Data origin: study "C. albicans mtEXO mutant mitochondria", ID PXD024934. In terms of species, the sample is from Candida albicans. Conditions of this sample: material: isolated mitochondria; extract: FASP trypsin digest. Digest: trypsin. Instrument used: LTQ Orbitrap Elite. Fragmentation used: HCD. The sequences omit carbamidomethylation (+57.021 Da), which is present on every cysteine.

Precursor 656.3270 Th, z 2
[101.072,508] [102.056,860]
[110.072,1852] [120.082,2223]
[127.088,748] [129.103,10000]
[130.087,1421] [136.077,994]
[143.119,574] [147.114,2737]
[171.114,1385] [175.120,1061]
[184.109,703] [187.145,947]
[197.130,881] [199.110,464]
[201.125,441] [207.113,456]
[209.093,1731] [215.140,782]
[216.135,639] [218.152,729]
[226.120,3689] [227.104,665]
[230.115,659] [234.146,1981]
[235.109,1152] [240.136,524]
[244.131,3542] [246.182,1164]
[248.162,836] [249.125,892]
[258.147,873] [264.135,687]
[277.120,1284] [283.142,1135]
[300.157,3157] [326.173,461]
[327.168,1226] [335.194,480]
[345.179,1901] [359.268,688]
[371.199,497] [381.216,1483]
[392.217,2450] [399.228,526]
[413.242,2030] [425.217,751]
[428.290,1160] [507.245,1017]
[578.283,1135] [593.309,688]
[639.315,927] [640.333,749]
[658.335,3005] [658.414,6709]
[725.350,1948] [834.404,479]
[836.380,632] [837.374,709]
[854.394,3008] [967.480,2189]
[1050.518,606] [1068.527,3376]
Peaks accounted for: y1-H2O 129.10, b2-H2O 226.12, b2 244.13, y10 1068.53, y8 854.39, y1 147.11, y4 392.22, immonium F 120.08, y9 967.48, y7 725.35, b3 345.18, y1-NH3 130.09, b3-H2O 327.17, y6 578.28, y5 507.25, immonium E 102.06, y2 248.16, y8-NH3 837.37, b2-NH3 227.10, a2 216.14, y8-H2O 836.38, y10-H2O 1050.52, y3 335.19
Best hit: DKTIEFADGSTK - 0.99
Modified residues: none
Molecular formula: C56H90N14O22
Precursor error: +3.1 ppm
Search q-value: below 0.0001
Measured neutral mass: 1310.639 Da